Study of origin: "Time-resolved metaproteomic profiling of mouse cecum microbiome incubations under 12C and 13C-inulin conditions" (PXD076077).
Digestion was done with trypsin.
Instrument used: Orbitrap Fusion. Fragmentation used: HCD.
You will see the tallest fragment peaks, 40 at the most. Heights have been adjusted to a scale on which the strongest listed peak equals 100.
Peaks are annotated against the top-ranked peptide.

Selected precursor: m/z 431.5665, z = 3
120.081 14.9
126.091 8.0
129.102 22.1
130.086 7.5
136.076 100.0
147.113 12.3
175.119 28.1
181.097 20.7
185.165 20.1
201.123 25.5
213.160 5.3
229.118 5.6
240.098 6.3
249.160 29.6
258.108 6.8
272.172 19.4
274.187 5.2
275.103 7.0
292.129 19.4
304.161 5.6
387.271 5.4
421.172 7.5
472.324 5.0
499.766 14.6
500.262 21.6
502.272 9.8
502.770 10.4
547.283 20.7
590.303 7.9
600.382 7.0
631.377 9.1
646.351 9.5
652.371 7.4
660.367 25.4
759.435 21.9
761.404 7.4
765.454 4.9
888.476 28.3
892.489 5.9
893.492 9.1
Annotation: 136.076 [Imm-Y], 175.119 [y1], 185.165 [internal VL-28], 201.123 [internal EV-28], 213.160 [internal VL], 229.118 [internal EV], 240.098 [internal QE-18], 249.160 [a2], 258.108 [internal QE], 292.129 [internal YQ], 304.161 [y2], 421.172 [internal YQE], 499.766 [y8-18^2], 500.262 [y8-17^2], 547.283 [y4], 590.303 [y9^2], 660.367 [y5], 759.435 [y6], 888.476 [y7]
Match: IYQEVLDKER
Probability: 99%
Competing matches: n/a
Elemental formula: C57H93N15O19
Neutral mass: 1291.678 Da